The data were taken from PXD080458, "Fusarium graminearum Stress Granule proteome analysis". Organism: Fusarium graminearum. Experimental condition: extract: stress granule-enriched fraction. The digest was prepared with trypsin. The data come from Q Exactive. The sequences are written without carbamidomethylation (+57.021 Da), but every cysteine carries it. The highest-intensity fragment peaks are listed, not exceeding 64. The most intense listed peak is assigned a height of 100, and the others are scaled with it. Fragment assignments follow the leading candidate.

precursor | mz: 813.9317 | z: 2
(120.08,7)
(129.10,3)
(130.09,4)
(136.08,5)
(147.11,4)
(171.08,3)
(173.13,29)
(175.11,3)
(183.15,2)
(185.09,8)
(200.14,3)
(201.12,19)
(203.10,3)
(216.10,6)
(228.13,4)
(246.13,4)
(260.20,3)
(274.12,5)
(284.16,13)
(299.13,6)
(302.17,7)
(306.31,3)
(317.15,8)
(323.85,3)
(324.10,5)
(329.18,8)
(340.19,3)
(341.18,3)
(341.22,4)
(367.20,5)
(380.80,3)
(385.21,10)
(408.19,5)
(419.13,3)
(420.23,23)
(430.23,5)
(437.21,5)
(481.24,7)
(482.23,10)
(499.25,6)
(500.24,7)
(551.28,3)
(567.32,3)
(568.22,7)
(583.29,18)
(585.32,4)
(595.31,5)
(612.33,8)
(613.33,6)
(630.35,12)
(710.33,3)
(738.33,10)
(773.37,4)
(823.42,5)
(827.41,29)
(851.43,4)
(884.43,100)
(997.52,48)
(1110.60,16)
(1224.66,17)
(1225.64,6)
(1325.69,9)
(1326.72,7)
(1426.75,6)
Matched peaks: y1 +K = 147.11 | y2 +L = 260.20 | y3 +C = 420.23 | y4 +Y = 583.29 | y6 +PF = 827.41 | y7 +G = 884.43 | y8 +L = 997.52 | y9 +L = 1110.60 | y10 +N = 1224.66 | y11 +T = 1325.69 | y12 +T = 1426.75 | b2 +SL = 201.12 | b3 +T = 302.17 | b6 +TNL = 630.35 | y1-H2O = 129.10 | y1-NH3 = 130.09 | b3-H2O = 284.16 | b4-H2O = 385.21 | b5-NH3 = 500.24 | b6-H2O = 612.33 | b6-NH3 = 613.33 | a2 = 173.13 | int. TT-CO = 175.11 | int. TT-H2O = 185.09 | int. NL-CO = 200.14 | int. TT = 203.10 | int. TN = 216.10 | int. NL = 228.13 | int. CL-CO = 246.13 | int. CL = 274.12 | int. TTN-H2O = 299.13 | int. TTN = 317.15 | int. YC = 324.10 | int. TNL = 329.18 | int. NLL = 341.22 | int. PFY = 408.19 | int. LTTN = 430.23 | int. PFYC = 568.22 | immonium F = 120.08 | immonium Y = 136.08
Peptide: SLTTNLLGPFYCLK
Est. probability: 99%
PTMs: only the fixed ones; Elemental formula: C75H119N17O21S; Monoisotopic mass: 1625.8487 Da; Intensity explained: 81%; Cleavages seen: 11 of 13; Protein: Ketoreductase domain-containing protein (FUG_LOCUS289683, A0A2H3FUH8); Residues: 187-200; Organism: Gibberella zeae; Observed mass: 1625.849 Da